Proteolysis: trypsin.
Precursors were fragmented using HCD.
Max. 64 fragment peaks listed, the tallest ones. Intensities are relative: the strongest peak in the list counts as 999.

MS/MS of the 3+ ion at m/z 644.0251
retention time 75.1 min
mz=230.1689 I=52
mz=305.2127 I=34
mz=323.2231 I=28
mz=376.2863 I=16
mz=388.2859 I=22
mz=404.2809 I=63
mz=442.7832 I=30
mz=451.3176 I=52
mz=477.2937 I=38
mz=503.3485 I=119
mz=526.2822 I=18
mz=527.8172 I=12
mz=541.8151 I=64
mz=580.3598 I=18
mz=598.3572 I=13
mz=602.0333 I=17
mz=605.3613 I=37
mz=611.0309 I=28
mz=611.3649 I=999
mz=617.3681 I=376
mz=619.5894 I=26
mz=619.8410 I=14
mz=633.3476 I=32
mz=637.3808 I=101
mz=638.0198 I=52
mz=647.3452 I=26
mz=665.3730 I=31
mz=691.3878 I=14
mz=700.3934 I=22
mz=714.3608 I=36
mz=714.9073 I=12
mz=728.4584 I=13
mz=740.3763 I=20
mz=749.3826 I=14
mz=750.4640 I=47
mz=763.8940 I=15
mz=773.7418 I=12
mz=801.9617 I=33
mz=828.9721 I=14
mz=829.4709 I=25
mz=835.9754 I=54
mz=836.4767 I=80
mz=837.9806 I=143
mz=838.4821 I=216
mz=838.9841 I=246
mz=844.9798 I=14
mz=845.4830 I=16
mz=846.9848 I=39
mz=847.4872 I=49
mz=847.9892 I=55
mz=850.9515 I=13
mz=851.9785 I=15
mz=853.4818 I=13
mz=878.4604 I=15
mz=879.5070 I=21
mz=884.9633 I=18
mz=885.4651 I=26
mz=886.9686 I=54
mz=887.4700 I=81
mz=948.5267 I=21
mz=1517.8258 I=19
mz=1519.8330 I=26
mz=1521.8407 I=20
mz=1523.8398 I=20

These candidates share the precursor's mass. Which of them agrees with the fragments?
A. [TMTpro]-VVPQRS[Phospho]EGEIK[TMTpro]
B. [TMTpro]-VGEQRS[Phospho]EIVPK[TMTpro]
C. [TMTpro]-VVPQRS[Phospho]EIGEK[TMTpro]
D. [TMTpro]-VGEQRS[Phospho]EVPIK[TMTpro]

C, which is [TMTpro]-VVPQRS[Phospho]EIGEK[TMTpro].

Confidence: 99%
Matched peaks:
- y_1, 451.3176
- y_2, 580.3598
- y_3, 637.3808
- y_4, 750.4640
- y_5, 879.5070
- y_9^2, 714.3608
- y_10^2, 763.8940
- b_1, 404.2809
- b_2, 503.3485
- b_4, 728.4584
- b_5^2, 442.7832
- b_6^2, 526.2822
- b_8^2, 647.3452
- b_10^2, 740.3763
- y_6-98, 948.5267
- y_9-98^2, 665.3730
- y_10-98^2, 714.9073
- b_6-98^2, 477.2937
- b_7-98^2, 541.8151
- b_8-98^2, 598.3572
- b_10-98^2, 691.3878
- a_1, 376.2863
- precursor-98^3, 611.3649
- precursor-18^3, 638.0198
- whole tag, 305.2127